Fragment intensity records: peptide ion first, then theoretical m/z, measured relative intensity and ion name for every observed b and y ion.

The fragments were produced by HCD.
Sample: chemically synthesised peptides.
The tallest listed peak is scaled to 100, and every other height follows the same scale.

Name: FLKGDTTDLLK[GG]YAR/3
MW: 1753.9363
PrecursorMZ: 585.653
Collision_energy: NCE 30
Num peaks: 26
175.119 12 y(1)
246.156 14 y(2)
261.160 8 b(2)
326.182 10 y(4)²⁺
382.724 23 y(5)²⁺
389.255 2 b(3)
409.219 56 y(3)
439.266 11 y(6)²⁺
439.716 14 b(8)²⁺
496.258 3 b(9)²⁺
561.303 6 b(5)
651.357 100 y(4)
655.341 2 y(10)²⁺
662.351 5 b(6)
673.869 2 b(11)²⁺
683.852 2 y(11)²⁺
747.899 35 y(12)²⁺
763.398 4 b(7)
764.441 56 y(5)
804.441 3 y(13)²⁺
877.525 14 y(6)
878.425 53 b(8)
991.509 25 b(9)
992.552 20 y(7)
1093.600 3 y(8)
1104.594 7 b(10)

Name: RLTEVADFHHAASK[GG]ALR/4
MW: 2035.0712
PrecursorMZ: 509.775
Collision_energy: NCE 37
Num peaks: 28
175.119 18 y(1)
186.124 2 b(3)²⁺
270.192 6 b(2)
288.203 11 y(2)
344.709 3 y(5)²⁺
359.240 23 y(3)
371.240 17 b(3)
484.275 12 y(8)²⁺
500.283 100 b(4)
535.275 6 b(9)²⁺
552.805 9 y(9)²⁺
599.351 32 b(5)
601.378 3 y(4)
603.804 10 b(10)²⁺
626.339 7 y(10)²⁺
639.323 7 b(11)²⁺
670.388 5 b(6)
674.841 5 b(12)²⁺
683.852 8 y(11)²⁺
688.410 13 y(5)
719.371 16 y(12)²⁺
759.447 16 y(6)
768.905 3 y(13)²⁺
785.415 22 b(7)
830.484 36 y(7)
932.484 8 b(8)
967.543 35 y(8)
1069.542 13 b(9)

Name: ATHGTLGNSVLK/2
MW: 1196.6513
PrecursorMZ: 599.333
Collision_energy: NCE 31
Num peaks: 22
147.113 16 y(1)
173.092 2 b(2)
260.197 19 y(2)
310.151 15 b(3)
359.265 3 y(3)
367.172 6 b(4)
420.204 4 b(9)²⁺
446.297 3 y(4)
468.220 5 b(5)
513.291 100 y(10)²⁺
563.814 14 y(11)²⁺
581.304 7 b(6)
617.362 11 y(6)
638.326 1 b(7)
730.446 8 y(7)
752.369 3 b(8)
831.493 11 y(8)
839.401 7 b(9)
888.515 43 y(9)
938.469 6 b(10)
1025.574 5 y(10)
1051.553 4 b(11)

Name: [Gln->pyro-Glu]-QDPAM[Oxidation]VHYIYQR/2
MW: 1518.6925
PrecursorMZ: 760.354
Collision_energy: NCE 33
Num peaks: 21
175.119 26 y(1)
303.178 13 y(2)
324.119 41 b(3)
395.156 70 b(4)
440.227 30 y(6)²⁺
466.241 45 y(3)
489.761 7 y(7)²⁺
542.192 32 b(5)
563.279 12 y(8)²⁺
579.325 44 y(4)
598.798 6 y(9)²⁺
641.260 3 b(6)
647.324 46 y(10)²⁺
742.388 81 y(5)
778.319 12 b(7)
879.447 100 y(6)
941.382 7 b(8)
978.516 35 y(7)
1054.466 5 b(9)
1125.551 3 y(8)
1217.530 2 b(10)

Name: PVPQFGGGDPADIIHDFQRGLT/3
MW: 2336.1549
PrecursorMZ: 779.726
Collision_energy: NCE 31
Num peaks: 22
120.066 6 y(1)
197.128 21 b(2)
446.272 6 y(4)
487.246 31 y(8)²⁺
543.788 8 y(9)²⁺
569.308 6 b(5)
600.330 8 y(10)²⁺
721.399 24 y(6)
741.889 75 y(13)²⁺
799.402 7 y(14)²⁺
827.913 10 y(15)²⁺
836.426 31 y(7)
855.400 7 b(9)
856.424 15 y(16)²⁺
884.934 68 y(17)²⁺
958.469 100 y(18)²⁺
973.485 47 y(8)
1022.498 14 y(19)²⁺
1071.024 36 y(20)²⁺
1086.569 22 y(9)
1199.653 8 y(10)
1482.770 8 y(13)

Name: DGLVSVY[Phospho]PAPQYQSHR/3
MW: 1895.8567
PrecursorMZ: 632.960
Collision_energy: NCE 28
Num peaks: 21
173.056 7 b(2)
175.119 11 y(1)
286.140 80 b(3)
312.178 2 y(2)
385.208 11 b(4)
399.210 10 y(3)
458.225 47 y(7)²⁺
493.744 9 y(8)²⁺
527.268 11 y(4)
542.270 65 y(9)²⁺
663.785 77 y(10)²⁺
690.332 17 y(5)
713.319 17 y(11)²⁺
756.835 82 y(12)²⁺
806.369 26 y(13)²⁺
814.338 3 b(7)
818.390 8 y(6)
915.443 68 y(7)
986.480 9 y(8)
1083.533 100 y(9)
1326.563 8 y(10)

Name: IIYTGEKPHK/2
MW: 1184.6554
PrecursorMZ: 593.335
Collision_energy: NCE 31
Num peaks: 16
147.113 6 y(1)
227.175 43 b(2)
284.172 2 y(2)
381.224 22 y(3)
390.239 6 b(3)
398.719 8 y(7)²⁺
480.251 49 y(8)²⁺
491.286 3 b(4)
509.319 8 y(4)
536.793 17 y(9)²⁺
638.362 4 y(5)
695.383 27 y(6)
796.431 41 y(7)
959.495 100 y(8)
1039.557 2 b(9)
1072.579 7 y(9)

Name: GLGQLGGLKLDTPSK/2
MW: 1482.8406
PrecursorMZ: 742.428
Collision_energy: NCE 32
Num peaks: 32
147.113 12 y(1)
171.113 31 b(2)
228.134 11 b(3)
234.145 12 y(2)
331.198 53 y(3)
356.193 22 b(4)
432.245 42 y(4)
451.271 2 y(8)²⁺
469.277 7 b(5)
479.782 1 y(9)²⁺
508.293 9 y(10)²⁺
526.298 4 b(6)
547.272 11 y(5)
564.835 18 y(11)²⁺
583.320 3 b(7)
628.864 6 y(12)²⁺
657.375 41 y(13)²⁺
660.356 18 y(6)
696.404 5 b(8)
713.917 6 y(14)²⁺
788.451 18 y(7)
824.499 2 b(9)
901.535 6 y(8)
937.583 6 b(10)
958.557 21 y(9)
1015.578 100 y(10)
1052.610 27 b(11)
1128.662 44 y(11)
1153.658 17 b(12)
1256.721 2 y(12)
1313.742 9 y(13)
1337.742 3 b(14)

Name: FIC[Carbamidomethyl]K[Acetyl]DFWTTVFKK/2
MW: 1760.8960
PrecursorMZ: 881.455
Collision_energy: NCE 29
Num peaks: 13
261.160 13 b(2)
275.208 9 y(2)
422.276 11 y(3)
521.345 7 y(4)
622.392 8 y(5)
723.440 8 y(6)
751.379 100 y(11)²⁺
807.921 13 y(12)²⁺
909.519 11 y(7)
1056.588 12 y(8)
1171.615 40 y(9)
1341.720 9 y(10)
1501.751 24 y(11)

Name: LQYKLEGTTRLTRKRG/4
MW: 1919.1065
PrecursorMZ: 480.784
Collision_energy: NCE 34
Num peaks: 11
242.150 21 b(2)
382.567 9 y(10)³⁺
425.581 4 y(11)³⁺
463.276 24 y(12)³⁺
505.974 37 y(13)³⁺
560.329 100 y(14)³⁺
573.347 11 y(10)²⁺
603.015 12 y(15)³⁺
637.868 18 y(11)²⁺
694.410 33 y(12)²⁺
758.458 5 y(13)²⁺

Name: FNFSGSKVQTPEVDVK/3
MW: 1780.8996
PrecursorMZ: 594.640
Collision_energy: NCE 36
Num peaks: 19
147.113 49 y(1)
246.181 89 y(2)
262.119 100 b(2)
343.690 5 y(6)²⁺
361.208 26 y(3)
409.187 8 b(3)
460.277 22 y(4)
571.824 7 y(10)²⁺
589.319 12 y(5)
615.340 5 y(11)²⁺
643.851 5 y(12)²⁺
686.372 75 y(6)
687.367 41 y(13)²⁺
760.901 13 y(14)²⁺
787.420 34 y(7)
817.923 4 y(15)²⁺
915.478 25 y(8)
1014.547 30 y(9)
1142.642 2 y(10)

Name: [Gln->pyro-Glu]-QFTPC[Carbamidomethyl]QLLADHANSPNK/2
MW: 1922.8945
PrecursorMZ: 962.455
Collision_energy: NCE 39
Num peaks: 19
147.113 22 y(1)
259.108 14 b(2)
261.156 38 y(2)
358.208 100 y(3)
360.155 22 b(3)
445.241 53 y(4)
457.208 13 b(4)
559.283 48 y(5)
617.239 12 b(5)
630.321 59 y(6)
767.379 77 y(7)
858.381 10 b(7)
882.406 33 y(8)
953.444 60 y(9)
1066.528 49 y(10)
1179.612 27 y(11)
1307.670 6 y(12)
1467.701 7 y(13)
1564.754 8 y(14)